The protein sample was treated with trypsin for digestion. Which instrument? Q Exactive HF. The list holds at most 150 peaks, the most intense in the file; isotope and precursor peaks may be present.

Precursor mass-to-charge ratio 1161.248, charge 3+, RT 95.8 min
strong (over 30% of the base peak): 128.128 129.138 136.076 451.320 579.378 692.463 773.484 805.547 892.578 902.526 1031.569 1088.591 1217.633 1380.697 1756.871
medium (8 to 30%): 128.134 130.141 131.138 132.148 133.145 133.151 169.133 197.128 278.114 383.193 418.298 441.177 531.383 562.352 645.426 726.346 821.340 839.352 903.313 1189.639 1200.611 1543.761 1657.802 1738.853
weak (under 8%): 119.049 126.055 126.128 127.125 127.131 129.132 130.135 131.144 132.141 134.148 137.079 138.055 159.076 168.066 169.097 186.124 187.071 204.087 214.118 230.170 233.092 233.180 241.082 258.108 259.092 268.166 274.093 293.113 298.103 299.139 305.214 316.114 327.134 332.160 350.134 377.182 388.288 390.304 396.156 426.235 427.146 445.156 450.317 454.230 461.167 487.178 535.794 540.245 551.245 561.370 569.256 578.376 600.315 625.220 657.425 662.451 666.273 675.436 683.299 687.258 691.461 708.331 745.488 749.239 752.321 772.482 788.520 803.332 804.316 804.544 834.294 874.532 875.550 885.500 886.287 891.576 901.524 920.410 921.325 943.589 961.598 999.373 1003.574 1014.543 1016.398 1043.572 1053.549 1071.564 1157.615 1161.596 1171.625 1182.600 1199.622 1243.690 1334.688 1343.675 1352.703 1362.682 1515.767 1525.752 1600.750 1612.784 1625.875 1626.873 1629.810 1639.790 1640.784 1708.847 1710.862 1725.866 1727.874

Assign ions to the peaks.
1217.63 b8, 579.38 y2, 451.32 y1, 692.46 y3, 1031.57 b6, 902.53 b5, 136.08 immonium Y, 1756.87 b12, 1380.70 b9, 805.55 y4, 892.58 y5, 773.48 b4, 129.14 tag reporter, 1088.59 b7, 128.13 tag reporter, 1657.80 b11, 531.38 b2, 645.43 b3, 562.35 y2-NH3, 418.30 b1, 132.15 tag reporter, 1543.76 b10, 383.19 int. PVAD, 1189.64 a8, 169.13 int. VP-CO, 197.13 int. VP, 278.11 int. YN, 1200.61 b8-NH3, 441.18 int. YYN, 128.13 tag reporter, 133.15 tag reporter, 130.14 tag reporter, 131.14 tag reporter, 133.15 tag reporter, 1738.85 b12-H2O, 569.26 int. PVADAD, 299.14 int. YY-CO, 131.14 tag reporter, 1014.54 b6-NH3, 187.07 int. EG, 127.13 tag reporter, 1362.68 b9-H2O, 127.13 tag reporter, 1352.70 a9, 885.50 b5-NH3, 268.17 int. PVA, 305.21 whole tag, 316.11 int. EEG, 1725.87 y13, 129.13 tag reporter, 134.15 tag reporter, 1043.57 y6, 126.13 tag reporter, 561.37 y2-H2O, 454.23 int. PVADA, 130.14 tag reporter, 327.13 int. YY, 1071.56 b7-NH3, 298.10 int. EEG-H2O, 540.25 int. YYNV, 1003.57 a6, 390.30 a1, 377.18 int. YNV, 132.14 tag reporter, 1199.62 b8-H2O, 675.44 y3-NH3, 350.13 int. GEY, 1629.81 a11, 745.49 a4, 1640.78 b11-NH3, 186.12 int. NV-CO, 1515.77 a10, 214.12 int. NV, 137.08 immonium Y isotope, 788.52 y4-NH3, 1639.79 b11-H2O, 1343.68 y9, 1525.75 b10-H2O, 875.55 y5-NH3, 258.11 int. QE, 1708.85 y13-NH3, 874.53 a5, 259.09 int. EE, 445.16 int. EEGE, 241.08 int. EE-H2O, 293.11 int. EY, 159.08 int. EG-CO, 1157.62 y7

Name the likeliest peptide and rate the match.
* [TMTpro]-LLNQEEGEYYNVPVADADNC[Trioxidation]SLLQK[TMTpro], 0.90

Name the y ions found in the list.
y1, y2, y3, y4, y5, y6, y7, y9 and y13.

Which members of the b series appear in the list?
b1, b2, b3, b4, b5, b6, b7, b8, b9, b10, b11 and b12.

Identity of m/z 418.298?
m/z 418.298 = b1; the first residue (L), charge 1+.